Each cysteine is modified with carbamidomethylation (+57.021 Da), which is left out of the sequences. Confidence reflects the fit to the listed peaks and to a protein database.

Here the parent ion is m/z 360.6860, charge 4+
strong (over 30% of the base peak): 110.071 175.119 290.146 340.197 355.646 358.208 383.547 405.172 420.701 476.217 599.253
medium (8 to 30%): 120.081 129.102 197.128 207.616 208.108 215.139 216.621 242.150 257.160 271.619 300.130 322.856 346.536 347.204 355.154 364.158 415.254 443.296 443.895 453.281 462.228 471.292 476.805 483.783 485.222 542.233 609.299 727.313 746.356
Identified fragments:
| m/z | ion |
|---|---|
| 175.119 | y1 |
| 290.146 | y2 |
| 405.172 | y3 |
| 542.233 | y4 |
| 271.619 | y4++ |
| 599.253 | y5 |
| 300.130 | y5++ |
| 727.313 | y6 |
| 364.158 | y6++ |
| 420.701 | y7++ |
| 485.222 | y8++ |
| 358.208 | b4 |
| 471.292 | b5 |
| 355.154 | y6-H2O++ |
| 355.646 | y6-NH3++ |
| 476.217 | y8-H2O++ |
| 340.197 | b4-H2O |
| 453.281 | b5-H2O |
| 443.296 | a5 |
| 242.150 | internal LQ |
| 110.071 | H immonium |
Putative IDs:
1. KGTAIELQGHN(+0.98)DR - 99%
Error: -1.1 ppm
Matched intensity: 70%
Neutral mass: 1438.715 Da

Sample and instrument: The sample under study is from Homo sapiens. Digestion protease: trypsin. Acquired with HCD fragmentation.